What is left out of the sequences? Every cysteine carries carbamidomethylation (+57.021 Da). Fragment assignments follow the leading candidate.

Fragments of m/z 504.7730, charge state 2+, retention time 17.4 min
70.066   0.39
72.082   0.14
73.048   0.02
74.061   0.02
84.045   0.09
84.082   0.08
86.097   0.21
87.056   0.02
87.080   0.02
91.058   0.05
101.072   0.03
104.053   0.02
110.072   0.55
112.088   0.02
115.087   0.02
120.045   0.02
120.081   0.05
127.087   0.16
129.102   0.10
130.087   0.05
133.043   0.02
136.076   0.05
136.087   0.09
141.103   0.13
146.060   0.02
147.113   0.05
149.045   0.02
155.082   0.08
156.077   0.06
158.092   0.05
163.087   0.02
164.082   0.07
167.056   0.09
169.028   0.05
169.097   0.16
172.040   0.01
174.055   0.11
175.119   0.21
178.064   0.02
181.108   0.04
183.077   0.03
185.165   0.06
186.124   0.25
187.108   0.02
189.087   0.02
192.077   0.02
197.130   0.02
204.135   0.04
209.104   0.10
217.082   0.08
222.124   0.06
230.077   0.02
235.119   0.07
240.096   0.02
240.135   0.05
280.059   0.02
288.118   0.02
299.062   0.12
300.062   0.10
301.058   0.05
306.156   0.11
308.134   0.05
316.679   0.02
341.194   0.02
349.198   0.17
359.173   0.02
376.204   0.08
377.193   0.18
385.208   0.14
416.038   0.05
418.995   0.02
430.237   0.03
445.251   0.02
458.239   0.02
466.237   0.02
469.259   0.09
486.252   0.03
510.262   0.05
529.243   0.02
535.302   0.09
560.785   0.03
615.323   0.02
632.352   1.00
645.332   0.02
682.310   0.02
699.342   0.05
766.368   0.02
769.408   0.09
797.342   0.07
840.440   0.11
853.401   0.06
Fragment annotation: 70.066 [imm(P)], 72.082 [imm(V)], 110.072 [imm(H)], 112.088 [imm(R-NH3)], 120.081 [imm(F)], 127.087 [internal PG-CO], 141.103 [a2], 155.082 [internal PG], 158.092 [y1-NH3], 169.097 [b2], 175.119 [y1], 181.108 [internal AH-CO], 209.104 [internal AH], 222.124 [b3-H2O], 235.119 [internal HP], 240.135 [b3], 306.156 [internal PAH], 316.679 [y6^2+], 349.198 [a4], 359.173 [b8-H2O^2+], 377.193 [b4], 385.208 [y7^2+], 458.239 [internal PGGFV], 469.259 [y9^2+], 535.302 [y5], 615.323 [y6-NH3], 632.352 [y6], 769.408 [y7], 840.440 [y8]
Interpretation: APAHPGGFVR
Confidence: 99%
Mods: none | Molecular formula: C46H69N15O11 | Mass error: +1.3 ppm | Matched intensity: 59% | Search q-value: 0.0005 | Observed mass: 1007.531 Da

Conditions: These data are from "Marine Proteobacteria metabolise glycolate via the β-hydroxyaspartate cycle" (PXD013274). The sample analysed here came from Paracoccus denitrificans PD1222. Conditions of this sample: strain: PD1222; material: cells; time: mid-exponential phase; extract: SDS lysate, tryptic peptides (SP3). Enzyme used for proteolysis: trypsin. The instrument used was Q Exactive.